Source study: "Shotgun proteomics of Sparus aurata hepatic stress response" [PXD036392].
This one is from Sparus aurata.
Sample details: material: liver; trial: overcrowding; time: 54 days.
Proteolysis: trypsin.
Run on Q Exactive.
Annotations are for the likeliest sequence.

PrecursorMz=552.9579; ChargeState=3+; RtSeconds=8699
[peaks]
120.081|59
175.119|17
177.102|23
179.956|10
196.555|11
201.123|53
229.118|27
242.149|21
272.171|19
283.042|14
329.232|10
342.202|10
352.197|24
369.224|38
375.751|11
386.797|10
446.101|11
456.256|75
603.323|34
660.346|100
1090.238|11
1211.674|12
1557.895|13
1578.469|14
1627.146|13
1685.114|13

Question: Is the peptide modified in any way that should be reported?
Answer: None.

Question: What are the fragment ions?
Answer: 175.119 = y1 +R; 272.171 = y2 +P; 369.224 = y3 +P; 456.256 = y4 +S; 603.323 = y5 +F; 660.346 = y6 +G; 229.118 = b2 +DL; 342.202 = b3 +L; 352.197 = y3-NH3; 201.123 = a2; 242.149 = internal LQ; 120.081 = F immonium

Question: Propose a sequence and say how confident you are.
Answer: DLLQLADEVGFSPPR
Conf.: 99%
Other possibilities: -

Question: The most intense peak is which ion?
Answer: The peak at m/z 660.346 is y6: the last 6 residues (GFSPPR), charge 1+.

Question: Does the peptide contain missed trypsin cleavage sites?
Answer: Count: 0.

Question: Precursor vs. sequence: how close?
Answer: Referenced to the computed m/z of 552.9579, the error is 0.0 ppm.